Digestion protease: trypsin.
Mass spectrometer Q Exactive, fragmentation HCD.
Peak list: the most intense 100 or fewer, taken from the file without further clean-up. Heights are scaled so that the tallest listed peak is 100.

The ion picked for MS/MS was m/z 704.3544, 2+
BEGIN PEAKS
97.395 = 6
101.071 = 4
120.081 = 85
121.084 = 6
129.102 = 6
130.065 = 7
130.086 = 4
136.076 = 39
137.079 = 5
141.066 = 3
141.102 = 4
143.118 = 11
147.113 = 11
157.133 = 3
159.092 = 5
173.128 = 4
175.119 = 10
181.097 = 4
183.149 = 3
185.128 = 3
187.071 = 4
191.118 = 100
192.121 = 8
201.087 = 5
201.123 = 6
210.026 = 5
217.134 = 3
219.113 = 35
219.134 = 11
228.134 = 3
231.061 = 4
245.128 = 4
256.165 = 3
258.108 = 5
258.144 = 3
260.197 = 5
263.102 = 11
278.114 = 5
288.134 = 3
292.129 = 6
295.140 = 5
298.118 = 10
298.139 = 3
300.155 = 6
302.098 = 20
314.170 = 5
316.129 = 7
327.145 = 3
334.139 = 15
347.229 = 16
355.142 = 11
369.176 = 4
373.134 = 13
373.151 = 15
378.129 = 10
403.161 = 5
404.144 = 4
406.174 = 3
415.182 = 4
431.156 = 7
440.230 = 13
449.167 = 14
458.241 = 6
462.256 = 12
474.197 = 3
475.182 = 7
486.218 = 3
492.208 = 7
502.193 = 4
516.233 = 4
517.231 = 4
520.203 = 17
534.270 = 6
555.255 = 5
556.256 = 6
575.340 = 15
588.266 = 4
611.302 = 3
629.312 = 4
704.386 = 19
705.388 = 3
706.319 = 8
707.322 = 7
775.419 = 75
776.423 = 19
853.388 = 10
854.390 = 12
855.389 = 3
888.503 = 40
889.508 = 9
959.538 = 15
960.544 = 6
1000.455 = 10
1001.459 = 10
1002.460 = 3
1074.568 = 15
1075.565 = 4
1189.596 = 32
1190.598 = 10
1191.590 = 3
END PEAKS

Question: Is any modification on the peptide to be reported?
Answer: No, none to report.

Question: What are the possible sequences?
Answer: AFDDAIAELDSLK [near certain]

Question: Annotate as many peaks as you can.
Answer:
191.118 a2+
120.081 immonium F
775.419 y7+
888.503 y8+
219.113 b2+
1189.596 y11+
302.098 int(DDA)
776.423 y7+ M+1
520.203 b5+
347.229 y3+
334.139 b3+
575.340 y5+
959.538 y9+
1074.568 y10+
449.167 b4+
462.256 y4+
263.102 int(FD)
147.113 y1+
1190.598 y11+ M+1
378.129 int(FDD)
889.508 y8+ M+1
192.121 a2+ M+1
492.208 a5+
431.156 b4-H2O+
316.129 b3-H2O+
201.123 int(SL)
129.102 y1-H2O+
121.084 immonium F M+1
960.544 y9+ M+1
300.155 int(DAI)
314.170 int(IAE)
201.087 int(AE)
260.197 y2+
231.061 int(DD)
1075.565 y10+ M+1
187.071 int(DA)
415.182 int(DDAI)
502.193 b5-H2O+
130.086 y1-NH3+
173.128 int(SL-CO)
185.128 int(AI)
256.165 int(AIA)
157.133 int(AI-CO)

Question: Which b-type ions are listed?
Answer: b2, b3, b4 and b5.

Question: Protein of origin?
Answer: 14-3-3 domain-containing protein (PLOB_00036840, A0ABN8SBA4), residues 202 to 214 (shared; other genes: 1).